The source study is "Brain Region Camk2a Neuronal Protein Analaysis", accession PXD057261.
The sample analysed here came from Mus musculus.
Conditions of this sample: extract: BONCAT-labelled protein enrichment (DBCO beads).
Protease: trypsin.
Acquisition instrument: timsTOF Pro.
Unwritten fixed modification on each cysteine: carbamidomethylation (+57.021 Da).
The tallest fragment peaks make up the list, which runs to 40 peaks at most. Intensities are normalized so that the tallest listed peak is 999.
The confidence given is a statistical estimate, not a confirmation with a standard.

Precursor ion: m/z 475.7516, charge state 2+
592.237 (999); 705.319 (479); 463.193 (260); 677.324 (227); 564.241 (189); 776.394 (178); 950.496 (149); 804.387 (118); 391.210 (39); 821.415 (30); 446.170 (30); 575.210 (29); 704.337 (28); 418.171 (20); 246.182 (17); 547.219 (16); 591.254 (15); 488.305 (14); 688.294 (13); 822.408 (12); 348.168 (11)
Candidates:
1. [Formyl]-RYDEIVK	fairly high
Modified residues: formylation on the N-terminus
Calculated monoisotopic mass: 949.4869 Da
Bond coverage: 5 of 6
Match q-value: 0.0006
Precursor neutral mass: 949.489 Da
Marked peaks: 592.237 -> b4; 705.319 -> b5; 463.193 -> b3; 677.324 -> a5; 564.241 -> a4; 776.394 -> a6; 950.496 -> prec; 804.387 -> b6; 446.170 -> b3-17; 575.210 -> b4-17; 246.182 -> y2; 488.305 -> y4; 688.294 -> b5-17; 348.168 -> b2